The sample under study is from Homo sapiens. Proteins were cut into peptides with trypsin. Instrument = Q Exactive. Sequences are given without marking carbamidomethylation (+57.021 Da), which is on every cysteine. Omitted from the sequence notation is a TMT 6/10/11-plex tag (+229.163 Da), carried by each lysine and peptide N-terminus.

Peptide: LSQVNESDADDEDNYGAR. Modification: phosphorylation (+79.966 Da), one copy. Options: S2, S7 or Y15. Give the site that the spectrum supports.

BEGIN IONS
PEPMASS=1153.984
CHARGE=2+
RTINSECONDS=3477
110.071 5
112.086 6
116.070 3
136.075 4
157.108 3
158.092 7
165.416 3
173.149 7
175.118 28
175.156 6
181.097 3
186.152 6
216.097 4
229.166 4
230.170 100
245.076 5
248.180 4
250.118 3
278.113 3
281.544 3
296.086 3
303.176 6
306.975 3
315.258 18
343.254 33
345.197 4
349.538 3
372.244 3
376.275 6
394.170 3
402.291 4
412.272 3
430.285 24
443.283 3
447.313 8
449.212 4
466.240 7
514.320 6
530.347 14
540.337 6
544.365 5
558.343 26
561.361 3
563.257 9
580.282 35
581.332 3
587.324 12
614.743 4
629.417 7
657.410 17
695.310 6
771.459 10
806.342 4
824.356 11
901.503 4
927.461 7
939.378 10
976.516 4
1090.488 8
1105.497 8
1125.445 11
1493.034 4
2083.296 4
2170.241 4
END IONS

The assignment to S7 agrees with b2 at 430.285, b3 at 558.343 and b4 at 657.410, while the assignment to S2 does not. Ion evidence (y5 at 580.282, y7 at 824.356 and y10 at 1125.445) fits S7, not Y15. S7 is the site: LSQVNES(+79.97)DADDEDNYGAR.

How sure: 0.99
Fragment matches: y1 +R (175.118), y3 +GA (303.176), y4 +Y (466.240), y5 +N (580.282), y6 +D (695.310), y7 +E (824.356), y8 +D (939.378), y10 +AD (1125.445), b1 +L (343.254), b2 +S (430.285), b3 +Q (558.343), b4 +V (657.410), b5 +N (771.459), y1-H2O (157.108), y1-NH3 (158.092), y4-NH3 (449.212), y5-NH3 (563.257), y7-H2O (806.342), b2-H2O (412.272), b3-H2O (540.337), a1 (315.258), a2 (402.291), a3 (530.347), a4 (629.417), int. SQ (216.097), int. DE (245.076), int. NY-CO (250.118), int. NY (278.113), immonium R-NH3 (112.086), immonium Y (136.075), tag ion (230.170)